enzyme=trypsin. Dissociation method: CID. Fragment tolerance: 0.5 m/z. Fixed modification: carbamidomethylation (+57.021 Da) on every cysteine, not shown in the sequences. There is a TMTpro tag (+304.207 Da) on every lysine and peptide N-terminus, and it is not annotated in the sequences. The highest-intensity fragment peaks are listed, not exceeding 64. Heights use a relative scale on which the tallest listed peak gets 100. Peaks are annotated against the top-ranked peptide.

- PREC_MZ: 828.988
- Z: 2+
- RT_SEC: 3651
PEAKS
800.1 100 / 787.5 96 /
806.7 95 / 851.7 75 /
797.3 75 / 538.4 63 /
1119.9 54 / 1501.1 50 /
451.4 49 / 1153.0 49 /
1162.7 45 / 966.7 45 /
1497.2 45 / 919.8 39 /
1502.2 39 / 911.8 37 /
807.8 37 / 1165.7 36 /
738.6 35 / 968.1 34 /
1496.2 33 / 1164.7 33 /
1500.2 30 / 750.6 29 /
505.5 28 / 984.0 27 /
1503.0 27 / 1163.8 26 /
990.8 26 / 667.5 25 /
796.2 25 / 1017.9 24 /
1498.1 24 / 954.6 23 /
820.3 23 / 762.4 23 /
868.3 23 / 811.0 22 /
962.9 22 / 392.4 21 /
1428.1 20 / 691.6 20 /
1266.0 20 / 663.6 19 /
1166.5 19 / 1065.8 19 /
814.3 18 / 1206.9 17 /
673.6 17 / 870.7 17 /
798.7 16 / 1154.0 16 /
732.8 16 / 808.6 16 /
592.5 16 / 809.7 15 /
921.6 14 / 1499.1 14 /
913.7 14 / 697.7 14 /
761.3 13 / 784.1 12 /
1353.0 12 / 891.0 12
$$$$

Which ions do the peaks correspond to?
  392.4 b1
  451.4 y1
  505.5 b2
  538.4 y2
  592.5 b3
  663.6 a4
  667.5 y3
  673.6 b4-H2O
  691.6 b4
  738.6 y4
  806.7 b5
  807.8 b5 isotope
  820.3 prec-H2O(2+)
  851.7 y5
  919.8 b6
  966.7 y6
  990.8 b7
  1065.8 y7
  1119.9 b8
  1153.0 y8
  1154.0 y8 isotope
  1206.9 b9
  1266.0 y9

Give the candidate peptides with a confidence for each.
SISVDLAESK
Chance of being right: 99%

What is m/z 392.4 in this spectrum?
That's b1 at m/z 392.4, in other words the first residue (S), charge 1+.

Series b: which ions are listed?
b1, b2, b3, b4, b5, b6, b7, b8 and b9.

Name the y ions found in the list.
y1, y2, y3, y4, y5, y6, y7, y8 and y9.